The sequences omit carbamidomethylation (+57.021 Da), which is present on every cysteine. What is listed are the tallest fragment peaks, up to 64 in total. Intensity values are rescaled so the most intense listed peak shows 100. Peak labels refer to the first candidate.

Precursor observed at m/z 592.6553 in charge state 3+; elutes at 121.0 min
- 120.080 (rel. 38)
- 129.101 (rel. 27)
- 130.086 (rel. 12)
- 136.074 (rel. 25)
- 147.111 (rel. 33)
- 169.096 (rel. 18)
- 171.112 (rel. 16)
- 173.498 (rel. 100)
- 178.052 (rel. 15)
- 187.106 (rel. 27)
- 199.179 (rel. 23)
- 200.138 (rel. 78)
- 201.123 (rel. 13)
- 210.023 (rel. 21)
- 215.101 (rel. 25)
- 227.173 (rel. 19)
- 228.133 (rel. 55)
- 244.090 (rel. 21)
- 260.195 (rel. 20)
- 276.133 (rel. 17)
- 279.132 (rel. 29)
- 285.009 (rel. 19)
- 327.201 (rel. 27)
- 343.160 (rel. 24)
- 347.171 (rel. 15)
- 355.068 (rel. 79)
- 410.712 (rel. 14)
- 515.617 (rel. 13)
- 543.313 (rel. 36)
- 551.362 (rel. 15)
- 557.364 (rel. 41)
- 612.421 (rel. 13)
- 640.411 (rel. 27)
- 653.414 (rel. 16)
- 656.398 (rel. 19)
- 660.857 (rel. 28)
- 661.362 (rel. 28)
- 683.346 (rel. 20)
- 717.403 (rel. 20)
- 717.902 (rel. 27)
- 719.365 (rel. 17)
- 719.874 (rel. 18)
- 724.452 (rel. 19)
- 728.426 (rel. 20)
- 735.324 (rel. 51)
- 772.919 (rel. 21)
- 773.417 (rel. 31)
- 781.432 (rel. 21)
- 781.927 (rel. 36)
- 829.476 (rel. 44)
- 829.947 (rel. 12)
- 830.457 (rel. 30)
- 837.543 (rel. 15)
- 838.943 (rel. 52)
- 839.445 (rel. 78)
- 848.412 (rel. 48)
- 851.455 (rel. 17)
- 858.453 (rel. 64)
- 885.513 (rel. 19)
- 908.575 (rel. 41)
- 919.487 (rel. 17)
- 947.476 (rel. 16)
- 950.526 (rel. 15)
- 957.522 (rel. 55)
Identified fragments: y1 +K at 147.111; y2 +I at 260.195; y5 +PTV at 557.364; y7 +GN at 728.426; y8 +T at 829.476; y12++ at 660.857; y13++ +I at 717.403; y14++ +Q at 781.432; y15++ +D at 838.943; b2 +VD at 215.101; b3 +Q at 343.160; b6 +IQE(na) at 735.324; b7 +I at 848.412; b8 +V at 947.476; y1-H2O at 129.101; y1-NH3 at 130.086; y6-H2O++ at 327.201; y14-NH3++ at 772.919; a2 at 187.106; a8 at 919.487; y12++ iso1 at 661.362; y13++ iso1 at 717.902; y14-NH3++ iso1 at 773.417; y14++ iso1 at 781.927; y15++ iso1 at 839.445
Peptide call: VDQIQEIVTGNPTVIK with a sodium ion in place of a proton (+21.982 Da); the site is not settled
Confidence: 0.90
Lower-ranked matches: none in contention
From protein: Ras GTPase-activating-like protein IQGAP1 (Iqgap1, Q9JKF1)
Location: 1038-1053
Taxon: Mus musculus
Observed mass: 1774.944 Da

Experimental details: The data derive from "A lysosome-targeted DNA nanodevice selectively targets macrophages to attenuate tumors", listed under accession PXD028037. Species: Mus musculus. The study asks why tumor-associated macrophages cross-present antigens poorly, linking this to hyperactive lysosomal cysteine protease activity, and tests a lysosome-targeted DNA nanodevice (E64-DNA) that inhibits these proteases in mouse tumor models. Proteomics compared whole-cell lysates of M1 and M2 bone marrow-derived macrophages and sorted M1-like and M2-like tumor-associated macrophages. The digesting enzyme was trypsin. Tandem mass spectra were obtained on Orbitrap Fusion Lumos by means of HCD fragmentation.